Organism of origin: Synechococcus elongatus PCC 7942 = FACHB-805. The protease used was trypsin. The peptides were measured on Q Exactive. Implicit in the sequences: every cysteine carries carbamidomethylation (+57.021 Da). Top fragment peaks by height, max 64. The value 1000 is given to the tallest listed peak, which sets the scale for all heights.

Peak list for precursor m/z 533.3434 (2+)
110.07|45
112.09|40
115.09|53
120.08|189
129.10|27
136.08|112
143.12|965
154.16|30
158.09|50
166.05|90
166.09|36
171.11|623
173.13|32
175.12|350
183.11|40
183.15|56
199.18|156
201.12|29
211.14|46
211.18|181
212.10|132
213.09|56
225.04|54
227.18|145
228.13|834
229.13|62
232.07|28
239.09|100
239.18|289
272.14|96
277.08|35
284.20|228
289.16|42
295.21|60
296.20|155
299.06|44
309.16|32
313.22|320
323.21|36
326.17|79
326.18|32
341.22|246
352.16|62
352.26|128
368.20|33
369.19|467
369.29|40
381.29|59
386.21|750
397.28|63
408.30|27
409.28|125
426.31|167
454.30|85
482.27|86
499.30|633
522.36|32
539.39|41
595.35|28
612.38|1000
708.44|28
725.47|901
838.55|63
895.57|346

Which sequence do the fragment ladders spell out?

The precursor's neutral mass is 1064.672 Da, given m/z 533.3434 and charge 2+.

y series, reading in from the C-terminus, initial value water plus a proton (19.018):
y1 175.12: +156.10 = R
y2 289.16: +114.04 = N
y3 386.21: +97.05 = P
y4 499.30: +113.09 = L/I
y5 612.38: +113.08 = L/I
y6 725.47: +113.09 = L/I
y7 838.55: +113.08 = L/I
y8 895.57: +57.02 = G
From the last y ion to the intact peptide (MH+): 170.11 = a mass that would fit A + V, or G + L/I

b ladder, read from the N-terminal end, beginning with a proton (1.007):
b2 171.11: +170.10 = a mass that would fit A + V, or G + L/I
b3 228.13: +57.02 = G
b4 341.22: +113.09 = L/I
b5 454.30: +113.08 = L/I

From these steps alone: <170.10>GLLLLPNR. L = Leu or Ile.

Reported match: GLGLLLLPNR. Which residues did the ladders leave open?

- GL: calculated 170.106, observed 170.10
The peptide's calculated mass is 1064.671 Da.

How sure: 0.99
Peak assignments:
175.12	y1
289.16	y2
386.21	y3
499.30	y4
612.38	y5
725.47	y6
838.55	y7
895.57	y8
171.11	b2
228.13	b3
341.22	b4
454.30	b5
158.09	y1-NH3
272.14	y2-NH3
368.20	y3-H2O
369.19	y3-NH3
482.27	y4-NH3
595.35	y5-NH3
708.44	y6-NH3
323.21	b4-H2O
143.12	a2
313.22	a4
426.31	a5
183.15	internal LP-CO
199.18	internal LL-CO
211.14	internal LP
212.10	internal PN
227.18	internal LL
284.20	internal LGL
397.28	internal LGLL
112.09	imm R-NH3